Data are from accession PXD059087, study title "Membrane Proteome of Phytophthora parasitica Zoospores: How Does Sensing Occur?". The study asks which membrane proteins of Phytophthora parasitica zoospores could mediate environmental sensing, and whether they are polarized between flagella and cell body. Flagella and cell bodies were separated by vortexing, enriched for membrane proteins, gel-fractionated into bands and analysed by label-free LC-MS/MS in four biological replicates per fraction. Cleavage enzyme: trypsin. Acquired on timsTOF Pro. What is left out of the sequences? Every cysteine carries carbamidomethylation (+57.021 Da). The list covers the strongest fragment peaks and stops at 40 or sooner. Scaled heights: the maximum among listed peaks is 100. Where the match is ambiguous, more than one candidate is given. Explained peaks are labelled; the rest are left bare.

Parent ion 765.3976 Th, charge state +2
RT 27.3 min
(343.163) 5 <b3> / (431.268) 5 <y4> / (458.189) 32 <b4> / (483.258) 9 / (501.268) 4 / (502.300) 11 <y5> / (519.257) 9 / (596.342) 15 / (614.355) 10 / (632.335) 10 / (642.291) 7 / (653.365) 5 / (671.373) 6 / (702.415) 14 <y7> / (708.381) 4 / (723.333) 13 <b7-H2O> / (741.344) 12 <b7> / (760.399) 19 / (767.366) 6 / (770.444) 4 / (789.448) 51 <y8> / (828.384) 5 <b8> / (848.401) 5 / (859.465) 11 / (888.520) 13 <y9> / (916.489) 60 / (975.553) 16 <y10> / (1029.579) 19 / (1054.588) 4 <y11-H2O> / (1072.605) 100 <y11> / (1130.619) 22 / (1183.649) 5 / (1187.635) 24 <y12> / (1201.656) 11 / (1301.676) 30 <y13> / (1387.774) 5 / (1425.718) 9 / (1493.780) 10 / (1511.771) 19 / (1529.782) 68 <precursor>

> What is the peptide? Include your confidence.
1. DINDPSVSSLAGQVK: 99%
Apparently also in the isolation window: AASVATIGVQLNTGAR/2 at m/z 764.93, with b6 501.268, b7 614.355, b8 671.373, b9 770.444